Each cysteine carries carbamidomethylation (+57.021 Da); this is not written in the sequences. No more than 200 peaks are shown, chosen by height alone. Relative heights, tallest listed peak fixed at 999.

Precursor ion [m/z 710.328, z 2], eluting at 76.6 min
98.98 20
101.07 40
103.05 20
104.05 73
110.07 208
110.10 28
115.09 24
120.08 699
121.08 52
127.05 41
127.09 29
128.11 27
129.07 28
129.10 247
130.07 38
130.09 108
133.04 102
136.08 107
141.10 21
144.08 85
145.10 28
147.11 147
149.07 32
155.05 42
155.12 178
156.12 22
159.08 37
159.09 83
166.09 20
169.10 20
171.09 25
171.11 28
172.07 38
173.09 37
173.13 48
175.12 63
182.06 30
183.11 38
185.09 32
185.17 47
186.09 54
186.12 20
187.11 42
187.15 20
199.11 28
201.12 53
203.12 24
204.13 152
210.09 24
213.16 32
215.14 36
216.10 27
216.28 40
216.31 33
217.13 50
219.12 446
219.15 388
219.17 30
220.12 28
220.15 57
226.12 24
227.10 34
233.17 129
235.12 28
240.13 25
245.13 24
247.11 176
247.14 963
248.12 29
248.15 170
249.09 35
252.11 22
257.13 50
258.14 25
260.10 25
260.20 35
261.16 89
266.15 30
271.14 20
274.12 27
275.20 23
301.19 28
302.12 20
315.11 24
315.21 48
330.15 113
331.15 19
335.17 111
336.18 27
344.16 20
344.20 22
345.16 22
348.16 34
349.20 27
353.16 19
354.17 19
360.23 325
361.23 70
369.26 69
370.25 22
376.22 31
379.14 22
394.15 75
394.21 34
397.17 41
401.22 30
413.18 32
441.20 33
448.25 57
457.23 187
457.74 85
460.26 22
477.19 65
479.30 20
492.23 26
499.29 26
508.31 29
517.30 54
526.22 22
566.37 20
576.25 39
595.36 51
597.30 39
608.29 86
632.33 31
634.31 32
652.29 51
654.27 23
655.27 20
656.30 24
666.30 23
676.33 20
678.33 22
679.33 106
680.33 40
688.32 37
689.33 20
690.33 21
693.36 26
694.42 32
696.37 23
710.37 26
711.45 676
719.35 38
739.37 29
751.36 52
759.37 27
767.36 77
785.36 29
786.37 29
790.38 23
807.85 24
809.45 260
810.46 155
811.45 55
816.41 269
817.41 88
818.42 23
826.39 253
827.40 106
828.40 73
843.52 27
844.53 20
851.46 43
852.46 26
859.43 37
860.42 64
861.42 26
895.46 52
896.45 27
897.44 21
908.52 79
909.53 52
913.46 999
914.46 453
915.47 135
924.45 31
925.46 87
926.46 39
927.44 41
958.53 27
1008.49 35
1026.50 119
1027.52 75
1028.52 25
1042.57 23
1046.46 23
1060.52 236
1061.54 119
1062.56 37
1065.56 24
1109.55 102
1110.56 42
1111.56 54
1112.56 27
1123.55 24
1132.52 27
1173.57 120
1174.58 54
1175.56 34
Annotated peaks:
ion	m/z
y1	147.11
y2	204.13
y3	335.17
y4	448.25
y5	608.29
y6	679.33
y7	826.39
y8	925.46
y9	1026.50
y10	1173.57
b2	247.11
b3	394.15
y1-18	129.10
y1-17	130.09
y2-18	186.12
y2-17	187.11
y9-18	1008.49
y10-64	1109.55
b2-64	183.11
b3-64	330.15
b4-18	477.19
b5-18	576.25
a2	219.12
p-64^2+	678.33
ACL internal	345.16
VM(ox)T internal	348.16
FACL internal	492.23
imm M	104.05
imm F	120.08
imm C(cam)	133.04
imm F 13C	121.08
a2 13C	220.12
b2 13C	248.12
b3-64 13C	331.15
y3 13C	336.18
y6 13C	680.33
y7 13C	827.40
y7 13C2	828.40
y8 13C	926.46
Possible sequences:
1. M(ox)VM(ox)TVFACLMGK (firm, 99%)
Chemical formula: C60H102N14O17S4; Calculated monoisotopic mass: 1418.6430 Da; Intensity explained: 27%; Cleavages seen: 10 of 11; Precursor neutral mass: 1418.641 Da; Order not fixed by the main ion series: M1-V2

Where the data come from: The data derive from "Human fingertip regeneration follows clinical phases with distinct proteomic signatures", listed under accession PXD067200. Sample from Homo sapiens. The proteins were cleaved with trypsin. Run on Q Exactive HF.